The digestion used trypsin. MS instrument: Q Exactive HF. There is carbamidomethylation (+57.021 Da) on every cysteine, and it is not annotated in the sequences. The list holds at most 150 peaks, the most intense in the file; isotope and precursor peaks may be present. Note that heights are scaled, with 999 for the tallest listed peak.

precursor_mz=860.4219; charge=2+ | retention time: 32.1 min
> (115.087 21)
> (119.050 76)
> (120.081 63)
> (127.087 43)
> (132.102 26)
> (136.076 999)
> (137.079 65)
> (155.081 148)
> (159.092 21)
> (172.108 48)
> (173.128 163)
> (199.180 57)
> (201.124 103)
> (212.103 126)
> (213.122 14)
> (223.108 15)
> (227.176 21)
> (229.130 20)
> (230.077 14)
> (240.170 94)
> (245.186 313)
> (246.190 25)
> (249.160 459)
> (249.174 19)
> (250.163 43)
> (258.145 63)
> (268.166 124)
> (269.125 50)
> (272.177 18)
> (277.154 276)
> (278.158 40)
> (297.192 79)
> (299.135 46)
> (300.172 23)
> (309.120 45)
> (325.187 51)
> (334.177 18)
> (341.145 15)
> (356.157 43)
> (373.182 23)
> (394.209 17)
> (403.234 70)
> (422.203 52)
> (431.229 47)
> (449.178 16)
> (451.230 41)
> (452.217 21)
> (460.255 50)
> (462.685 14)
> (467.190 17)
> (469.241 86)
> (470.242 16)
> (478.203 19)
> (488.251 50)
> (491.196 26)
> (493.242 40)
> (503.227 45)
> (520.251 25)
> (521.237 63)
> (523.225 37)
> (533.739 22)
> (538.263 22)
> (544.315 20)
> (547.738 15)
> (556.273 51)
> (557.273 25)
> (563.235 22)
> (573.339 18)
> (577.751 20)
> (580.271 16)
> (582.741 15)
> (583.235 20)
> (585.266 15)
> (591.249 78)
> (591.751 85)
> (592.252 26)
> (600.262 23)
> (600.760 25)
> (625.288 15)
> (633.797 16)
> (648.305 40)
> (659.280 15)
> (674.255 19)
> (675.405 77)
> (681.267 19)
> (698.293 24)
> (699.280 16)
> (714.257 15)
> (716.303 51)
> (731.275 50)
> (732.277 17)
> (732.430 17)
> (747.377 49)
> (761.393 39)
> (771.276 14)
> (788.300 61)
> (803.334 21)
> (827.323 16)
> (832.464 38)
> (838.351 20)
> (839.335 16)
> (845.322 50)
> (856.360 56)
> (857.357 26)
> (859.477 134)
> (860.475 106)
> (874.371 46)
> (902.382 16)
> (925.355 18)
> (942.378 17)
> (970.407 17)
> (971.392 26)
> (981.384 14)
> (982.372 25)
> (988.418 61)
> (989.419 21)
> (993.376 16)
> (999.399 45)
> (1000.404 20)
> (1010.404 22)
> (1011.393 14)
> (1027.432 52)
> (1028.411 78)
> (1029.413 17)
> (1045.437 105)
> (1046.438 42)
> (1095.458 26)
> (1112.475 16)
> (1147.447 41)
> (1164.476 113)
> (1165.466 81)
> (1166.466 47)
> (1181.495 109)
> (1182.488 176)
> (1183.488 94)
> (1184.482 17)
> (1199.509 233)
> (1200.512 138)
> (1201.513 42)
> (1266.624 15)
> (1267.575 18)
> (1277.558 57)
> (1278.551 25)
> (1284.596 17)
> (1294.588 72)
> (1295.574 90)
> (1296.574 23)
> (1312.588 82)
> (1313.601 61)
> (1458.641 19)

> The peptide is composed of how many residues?
Length: 17 residues.

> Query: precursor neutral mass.
1718.829 Da, i.e. (m/z − 1.00728) × 2.

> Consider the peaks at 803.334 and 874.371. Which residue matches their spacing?
The interval measures 71.037 and matches alanine (A), residue mass 71.037.

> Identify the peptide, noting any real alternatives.
SLGPNSCSANGPGLYLI
Confidence: 99%

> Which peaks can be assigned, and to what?
127.087  internal GP-CO
132.102  y1+
136.076  Y immonium
137.079  Y immonium iso1
155.081  internal GP
173.128  a2+
201.124  b2+
212.103  internal PN
227.176  y2-H2O+
245.186  y2+
246.190  y2+ iso1
249.160  internal LY-CO
250.163  internal LY-CO iso1
258.145  b3+
268.166  internal LGP
269.125  internal GPN
277.154  internal LY
278.158  internal LY iso1
299.135  internal PNS
325.187  internal GPGL
334.177  internal GLY
356.157  internal GPNS
431.229  internal PGLY
451.230  b5-H2O+
452.217  b5-NH3+
469.241  b5+
470.242  b5+ iso1
538.263  b6-H2O+
544.315  internal PGLYL
556.273  b6+
557.273  b6+ iso1
675.405  y6+
698.293  b7-H2O+
699.280  b7-NH3+
716.303  b7+
732.430  y7+
803.334  b8+
856.360  b9-H2O+
857.357  b9-H2O+ iso1
874.371  b9+
970.407  b10-H2O+
971.392  b10-NH3+
988.418  b10+
989.419  b10+ iso1
1027.432  b11-H2O+
1028.411  b11-NH3+
1029.413  b11-NH3+ iso1
1045.437  b11+
1046.438  b11+ iso1
1181.495  b13-H2O+
1182.488  b13-NH3+
1183.488  b13-NH3+ iso1
1184.482  b13-NH3+ iso2
1199.509  b13+
1200.512  b13+ iso1
1201.513  b13+ iso2
1284.596  a14+
1294.588  b14-H2O+
1295.574  b14-NH3+
1296.574  b14-NH3+ iso1
1312.588  b14+
1313.601  b14+ iso1
1458.641  b15-NH3+

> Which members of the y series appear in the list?
y1, y2, y6 and y7.